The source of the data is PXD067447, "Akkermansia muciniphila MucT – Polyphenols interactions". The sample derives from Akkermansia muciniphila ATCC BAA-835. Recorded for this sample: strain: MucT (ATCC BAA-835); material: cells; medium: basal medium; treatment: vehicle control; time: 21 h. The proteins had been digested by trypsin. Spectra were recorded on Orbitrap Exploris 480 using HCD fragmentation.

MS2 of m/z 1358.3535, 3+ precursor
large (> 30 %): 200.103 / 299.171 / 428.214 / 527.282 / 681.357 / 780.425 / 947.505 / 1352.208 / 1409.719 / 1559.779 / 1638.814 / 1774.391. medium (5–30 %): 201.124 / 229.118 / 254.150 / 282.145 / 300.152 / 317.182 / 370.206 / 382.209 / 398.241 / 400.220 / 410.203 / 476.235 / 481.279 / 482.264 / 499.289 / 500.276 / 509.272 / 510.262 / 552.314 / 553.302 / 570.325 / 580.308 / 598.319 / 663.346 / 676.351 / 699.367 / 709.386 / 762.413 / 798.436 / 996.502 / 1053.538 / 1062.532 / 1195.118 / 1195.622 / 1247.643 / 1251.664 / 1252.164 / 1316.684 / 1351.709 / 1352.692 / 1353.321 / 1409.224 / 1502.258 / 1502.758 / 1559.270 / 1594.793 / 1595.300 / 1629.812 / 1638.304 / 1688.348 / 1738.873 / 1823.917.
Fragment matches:
200.10: int AQ
201.12: a2
229.12: b2
282.15: b3-18
299.17: int VAQ
300.15: b3
370.21: int AQVA
398.24: int VAQV
400.22: a4
410.20: b4-18
428.21: b4
476.24: y4
499.29: a5
509.27: b5-18
527.28: b5
570.33: a6
580.31: b6-18
598.32: b6
676.35: y6
681.36: b7-18
699.37: b7
780.43: b8-18
798.44: b8
947.51: y9
996.50: y19^2
1062.53: y10
1195.12: y23^2
1195.62: y23^2 iso1
1247.64: y12
1251.66: y24^2
1252.16: y24^2 iso1
1351.71: y26^2
1352.21: y26^2 iso1
1409.22: y27^2
1409.72: y27^2 iso1
1502.26: y28^2
1502.76: y28^2 iso1
1559.27: y29^2
1559.78: y29^2 iso1
1594.79: y30^2
1595.30: y30^2 iso1
1638.30: y31^2
1638.81: y31^2 iso1
Top hit: EVAQVATVSANWDAEIGNIIAEAMDKVGKDGTITVEEAK (prob. 99%)
Calculated monoisotopic mass: 4072.0311 Da; Precursor error: +1.9 ppm; Bonds covered: 20 of 38; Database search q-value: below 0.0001; Species: Akkermansia muciniphila; Precursor neutral mass: 4072.039 Da